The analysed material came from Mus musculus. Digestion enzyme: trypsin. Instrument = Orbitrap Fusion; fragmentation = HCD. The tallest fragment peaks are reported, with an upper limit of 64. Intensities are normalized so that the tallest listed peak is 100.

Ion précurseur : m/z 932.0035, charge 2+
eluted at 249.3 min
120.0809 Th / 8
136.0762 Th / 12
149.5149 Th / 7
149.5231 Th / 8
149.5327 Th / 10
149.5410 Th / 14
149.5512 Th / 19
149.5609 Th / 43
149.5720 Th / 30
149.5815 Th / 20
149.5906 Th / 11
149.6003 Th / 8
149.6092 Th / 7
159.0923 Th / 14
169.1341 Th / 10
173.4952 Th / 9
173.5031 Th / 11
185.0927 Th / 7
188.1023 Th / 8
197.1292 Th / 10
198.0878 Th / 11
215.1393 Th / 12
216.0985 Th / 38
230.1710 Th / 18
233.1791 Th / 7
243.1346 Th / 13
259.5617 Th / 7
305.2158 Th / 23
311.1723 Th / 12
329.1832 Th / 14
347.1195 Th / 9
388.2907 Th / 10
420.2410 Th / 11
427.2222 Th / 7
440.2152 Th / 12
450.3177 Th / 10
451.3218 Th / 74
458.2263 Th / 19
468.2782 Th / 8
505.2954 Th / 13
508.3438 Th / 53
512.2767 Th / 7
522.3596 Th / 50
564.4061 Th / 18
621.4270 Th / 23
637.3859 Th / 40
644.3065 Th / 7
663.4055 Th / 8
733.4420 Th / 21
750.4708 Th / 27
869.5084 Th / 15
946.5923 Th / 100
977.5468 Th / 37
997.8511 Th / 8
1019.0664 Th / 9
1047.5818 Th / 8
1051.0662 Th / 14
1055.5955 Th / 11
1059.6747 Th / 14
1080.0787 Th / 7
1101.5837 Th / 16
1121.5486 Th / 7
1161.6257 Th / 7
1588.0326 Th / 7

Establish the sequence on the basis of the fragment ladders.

Neutral mass 1861.992 Da (precursor m/z 932.0035, 2+).

y series, reading in from the C-terminus, initial value water plus a proton (19.018):
y1 451.3218: +432.3040 = K(+304.21)
y2 522.3596: +71.0378 = A
y3 637.3859: +115.0263 = D
y4 750.4708: +113.0849 = L/I
y6 946.5923: +196.1215 = a gap (could be P + V, in either order)
y7 1059.6747: +113.0824 = L/I
The last y ion falls 803.33 short of MH+, which corresponds to unidentified residues

Beginning at a proton (1.007), read the b ions from the N-terminus:
b2 216.0985: +215.0912 = a gap (could be N + T, or Q + S, in either order)
b3 329.1832: +113.0847 = L/I
b4 458.2263: +129.0431 = E
b5 644.3065: +186.0802 = W

Across the two ladders, b 644.3065 to the complement of y 1059.6747: 160.03 = C(+57.02)

Result: [215.0912 Da]LEWC(cam)L[196.1215 Da]LDAK(tmtpro), incomplete where a mass is shown. Leu and Ile weigh the same, so both are written L.

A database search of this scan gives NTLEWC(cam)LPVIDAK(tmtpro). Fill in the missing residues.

NT accounts for the 215.0912 gap (calc. 215.091).
PV accounts for the 196.1215 gap (calc. 196.121).
Peptide mass: 1861.993 Da (calculated).

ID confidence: 99%
Fragment matches: 159.0923 imm(W) | 169.1341 internal-PV-CO | 188.1023 a2 | 197.1292 internal-PV | 198.0878 b2-H2O | 215.1393 internal-TL | 216.0985 b2 | 243.1346 internal-LE | 305.2158 intact tag | 311.1723 b3-H2O | 329.1832 b3 | 347.1195 internal-WC(cam) | 440.2152 b4-H2O | 451.3218 y1 | 458.2263 b4 | 522.3596 y2 | 637.3859 y3 | 644.3065 b5 | 733.4420 y4-NH3 | 750.4708 y4 | 946.5923 y6 | 1059.6747 y7